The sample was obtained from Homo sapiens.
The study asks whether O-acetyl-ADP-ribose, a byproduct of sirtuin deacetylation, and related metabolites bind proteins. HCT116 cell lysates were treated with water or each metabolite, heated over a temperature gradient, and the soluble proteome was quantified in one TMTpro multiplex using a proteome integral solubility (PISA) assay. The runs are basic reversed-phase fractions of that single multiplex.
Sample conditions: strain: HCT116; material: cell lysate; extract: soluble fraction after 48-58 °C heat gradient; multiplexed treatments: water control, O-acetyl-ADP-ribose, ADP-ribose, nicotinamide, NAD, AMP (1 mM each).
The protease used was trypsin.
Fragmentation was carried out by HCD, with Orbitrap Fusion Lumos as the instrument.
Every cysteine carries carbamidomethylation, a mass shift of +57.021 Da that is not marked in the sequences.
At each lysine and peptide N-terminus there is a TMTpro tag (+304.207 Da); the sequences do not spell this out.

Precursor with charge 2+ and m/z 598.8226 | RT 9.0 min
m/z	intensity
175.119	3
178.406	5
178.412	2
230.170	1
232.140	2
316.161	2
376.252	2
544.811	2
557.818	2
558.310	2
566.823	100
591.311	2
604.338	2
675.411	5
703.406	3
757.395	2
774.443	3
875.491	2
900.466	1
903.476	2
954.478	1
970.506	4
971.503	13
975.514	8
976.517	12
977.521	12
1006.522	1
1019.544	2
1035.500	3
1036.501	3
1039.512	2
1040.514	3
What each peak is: 175.119 y1 +R, 376.252 b1 +A, 604.338 b4 +NGG, 703.406 b5 +V, 774.443 b6 +A, 875.491 b7 +T, 757.395 y8-64, 675.411 a5, 566.823 precursor-64^2
Hits: {"ANGGVATM(ox)R": "strong"}
Mods: oxidation on M8
Precursor mass error: +0.2 ppm
Bonds covered: 6 of 8
Taxon: Homo sapiens
Neutral mass: 1195.631 Da
Specificity: one end was not made by the enzyme
Residues whose order the peaks leave open: N2-G4